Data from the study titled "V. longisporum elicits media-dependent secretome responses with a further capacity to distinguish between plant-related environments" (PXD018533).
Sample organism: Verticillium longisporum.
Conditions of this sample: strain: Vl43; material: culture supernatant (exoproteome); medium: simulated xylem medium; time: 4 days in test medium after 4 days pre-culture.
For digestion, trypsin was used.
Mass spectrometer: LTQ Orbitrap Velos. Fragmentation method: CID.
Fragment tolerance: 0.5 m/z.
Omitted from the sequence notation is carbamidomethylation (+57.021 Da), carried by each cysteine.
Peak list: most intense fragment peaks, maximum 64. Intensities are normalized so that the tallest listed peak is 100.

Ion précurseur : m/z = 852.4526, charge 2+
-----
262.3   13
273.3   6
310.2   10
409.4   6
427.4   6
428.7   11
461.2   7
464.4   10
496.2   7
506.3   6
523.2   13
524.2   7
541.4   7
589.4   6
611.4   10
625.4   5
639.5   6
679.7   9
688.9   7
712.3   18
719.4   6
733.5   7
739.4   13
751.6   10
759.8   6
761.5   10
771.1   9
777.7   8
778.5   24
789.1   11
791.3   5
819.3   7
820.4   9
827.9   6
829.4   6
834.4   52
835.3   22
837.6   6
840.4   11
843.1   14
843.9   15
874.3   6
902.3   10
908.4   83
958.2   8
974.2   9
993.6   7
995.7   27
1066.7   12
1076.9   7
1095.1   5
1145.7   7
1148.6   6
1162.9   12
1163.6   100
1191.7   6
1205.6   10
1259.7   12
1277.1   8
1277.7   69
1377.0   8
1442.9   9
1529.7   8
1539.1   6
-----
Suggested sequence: LLTVNPASPVTFSN(deam)SR
P(correct): 98%
Modifications: deamidation on N14
Elemental formula: C75H122N20O25
Backbone bonds with an ion: 12 of 15
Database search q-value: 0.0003
Observed mass: 1702.891 Da
Annotation:
-----
262.3   13 y2
273.3   6 ?
310.2   10 b3-18
409.4   6 b4-18
427.4   6 b4
428.7   11 ?
461.2   7 ?
464.4   10 y4
496.2   7 ?
506.3   6 ?
523.2   13 b5-18
524.2   7 ?
541.4   7 b5
589.4   6 ?
611.4   10 y5
625.4   5 ?
639.5   6 y12^2
679.7   9 ?
688.9   7 y13^2
712.3   18 y6
719.4   6 ?
733.5   7 ?
739.4   13 y14^2
751.6   10 ?
759.8   6 ?
761.5   10 ?
771.1   9 ?
777.7   8 ?
778.5   24 b8-18
789.1   11 ?
791.3   5 ?
819.3   7 ?
820.4   9 ?
827.9   6 ?
829.4   6 ?
834.4   52 ?
835.3   22 ?
837.6   6 ?
840.4   11 ?
843.1   14 ?
843.9   15 ?
874.3   6 ?
902.3   10 ?
908.4   83 y8
958.2   8 ?
974.2   9 ?
993.6   7 ?
995.7   27 y9
1066.7   12 y10
1076.9   7 b11-17
1095.1   5 ?
1145.7   7 y11-18
1148.6   6 ?
1162.9   12 ?
1163.6   100 y11
1191.7   6 ?
1205.6   10 ?
1259.7   12 y12-18
1277.1   8 ?
1277.7   69 y12
1377.0   8 y13
1442.9   9 b14
1529.7   8 b15
1539.1   6 ?
-----